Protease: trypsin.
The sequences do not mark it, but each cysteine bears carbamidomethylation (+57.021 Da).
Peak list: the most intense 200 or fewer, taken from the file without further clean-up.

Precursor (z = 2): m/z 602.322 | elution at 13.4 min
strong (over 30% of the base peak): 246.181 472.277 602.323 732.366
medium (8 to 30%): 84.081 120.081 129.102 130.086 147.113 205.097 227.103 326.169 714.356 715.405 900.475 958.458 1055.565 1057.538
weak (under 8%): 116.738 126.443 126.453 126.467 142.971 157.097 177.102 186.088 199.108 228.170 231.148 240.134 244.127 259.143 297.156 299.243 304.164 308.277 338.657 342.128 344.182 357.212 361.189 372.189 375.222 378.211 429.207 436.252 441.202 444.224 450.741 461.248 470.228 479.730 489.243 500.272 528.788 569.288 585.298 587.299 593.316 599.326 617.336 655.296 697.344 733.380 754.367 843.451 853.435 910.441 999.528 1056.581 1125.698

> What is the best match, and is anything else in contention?
FGVGQKDPEVK
Match probability: 99%

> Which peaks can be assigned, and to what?
imm(K-NH3) at 84.081, imm(F) at 120.081, y1-H2O at 129.102, y1-NH3 at 130.086, y1 at 147.113, int GV at 157.097, a2 at 177.102, int GQ at 186.088, int PE-CO at 199.108, b2 at 205.097, int PE at 227.103, y2-H2O at 228.170, int KD at 244.127, y2 at 246.181, b3 at 304.164, int PEV at 326.169, int DPE at 342.128, y3-H2O at 357.212, b4 at 361.189, int QKD at 372.189, y3 at 375.222, int GQKD at 429.207, y8 2+ at 450.741, a5 at 461.248, y4 at 472.277, b9 2+ at 479.730, b5 at 489.243, y9 2+ at 500.272, y10 2+ at 528.788, y5-H2O at 569.288, y5 at 587.299, p-H2O 2+ at 593.316, b6-H2O at 599.326, p 2+ at 602.323, b6 at 617.336, b7-H2O at 714.356, y6 at 715.405, b7 at 732.366, y7 at 843.451, y8 at 900.475, b9 at 958.458, y9 at 999.528, b10 at 1057.538

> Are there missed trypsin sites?
1 missed: after K6.

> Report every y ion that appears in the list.
y1, y2, y3, y4, y5, y6, y7, y8, y9 and y10.

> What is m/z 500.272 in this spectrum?
At m/z 500.272: y9 2+, corresponding to the last 9 residues (VGQKDPEVK), charge 2+.